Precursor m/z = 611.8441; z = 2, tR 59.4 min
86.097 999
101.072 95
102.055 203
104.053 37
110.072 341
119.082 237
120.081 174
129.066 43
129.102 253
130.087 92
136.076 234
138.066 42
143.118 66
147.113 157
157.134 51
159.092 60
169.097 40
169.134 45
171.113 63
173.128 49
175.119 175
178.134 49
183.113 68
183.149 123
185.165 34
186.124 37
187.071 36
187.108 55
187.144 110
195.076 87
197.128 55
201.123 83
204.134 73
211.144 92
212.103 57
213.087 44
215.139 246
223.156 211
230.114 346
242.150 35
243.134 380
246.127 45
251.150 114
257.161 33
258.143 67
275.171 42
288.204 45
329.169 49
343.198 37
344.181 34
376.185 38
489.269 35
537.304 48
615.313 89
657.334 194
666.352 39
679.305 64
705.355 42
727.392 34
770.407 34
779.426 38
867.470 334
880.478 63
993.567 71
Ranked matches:
1. HIEIQILGDGK - 99%
Modified residues: none
Chemical formula: C54H91N15O17
Calculated monoisotopic mass: 1221.6717 Da
Precursor mass error: +1.6 ppm
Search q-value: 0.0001
Species: Phaeocystis antarctica
Matched peaks:
- 86.097: immonium L/I
- 110.072: immonium H
- 129.102: y1-H2O
- 223.156: a2
- 102.055: immonium E
- 147.113: y1
- 251.150: b2
- 101.072: immonium Q
- 130.087: y1-NH3
- 204.134: y2
- 187.108: y2-NH3
- 376.185: y4
- 186.124: y2-H2O
- 489.269: y5

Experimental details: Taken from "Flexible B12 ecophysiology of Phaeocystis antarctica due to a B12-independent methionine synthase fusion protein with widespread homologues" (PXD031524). The sample was taken from Phaeocystis antarctica. The protease here was trypsin. Measured on Q Exactive.